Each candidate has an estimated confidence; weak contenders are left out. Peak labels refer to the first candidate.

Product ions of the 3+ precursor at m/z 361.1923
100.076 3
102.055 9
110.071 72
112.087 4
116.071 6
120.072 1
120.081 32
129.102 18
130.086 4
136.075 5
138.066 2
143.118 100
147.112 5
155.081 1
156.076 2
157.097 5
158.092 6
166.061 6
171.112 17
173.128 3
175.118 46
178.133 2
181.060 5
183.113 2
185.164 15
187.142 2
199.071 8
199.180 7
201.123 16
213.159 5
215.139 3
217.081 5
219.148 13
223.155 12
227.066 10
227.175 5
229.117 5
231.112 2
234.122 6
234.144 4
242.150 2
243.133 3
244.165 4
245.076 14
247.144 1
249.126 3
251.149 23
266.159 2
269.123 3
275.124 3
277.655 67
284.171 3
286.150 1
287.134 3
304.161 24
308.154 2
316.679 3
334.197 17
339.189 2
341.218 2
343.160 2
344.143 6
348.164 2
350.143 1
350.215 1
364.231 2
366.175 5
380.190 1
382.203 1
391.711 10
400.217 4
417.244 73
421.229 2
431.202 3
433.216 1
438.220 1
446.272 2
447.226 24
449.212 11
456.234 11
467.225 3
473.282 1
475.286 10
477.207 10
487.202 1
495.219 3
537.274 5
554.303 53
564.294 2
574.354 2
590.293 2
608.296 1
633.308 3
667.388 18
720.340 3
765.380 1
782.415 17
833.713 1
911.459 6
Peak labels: 175.118 (y1); 304.161 (y2); 417.244 (y3); 554.303 (y4); 277.655 (y4 2+); 667.388 (y5); 334.197 (y5 2+); 782.415 (y6); 391.711 (y6 2+); 911.459 (y7); 456.234 (y7 2+); 171.112 (b2); 158.092 (y1-NH3); 286.150 (y2-H2O); 287.134 (y2-NH3); 400.217 (y3-NH3); 537.274 (y4-NH3); 765.380 (y6-NH3); 447.226 (y7-H2O 2+); 143.118 (a2); 201.123 (internal-VE-CO); 215.139 (internal-LE-CO); 217.081 (internal-ED-CO); 223.155 (internal-LH-CO); 227.066 (internal-ED-H2O); 229.117 (internal-VE); 243.133 (internal-LE); 245.076 (internal-ED); 251.149 (internal-LH); 344.143 (internal-VED); 364.231 (internal-LHL); 366.175 (internal-DLH); 380.190 (internal-HLE); 495.219 (internal-EDLH); 102.055 (immonium E); 110.071 (immonium H); 112.087 (immonium R-NH3)
Peptide matches:
1. AVEDLHLER [0.99]
Mods: none
Chemical formula: C46H76N14O16
Calculated mass: 1080.5564 Da
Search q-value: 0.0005
Precursor neutral mass: 1080.555 Da
Residues the ladder does not order: A1-V2

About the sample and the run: Proteins were subjected to digestion with trypsin. Which instrument? Q Exactive.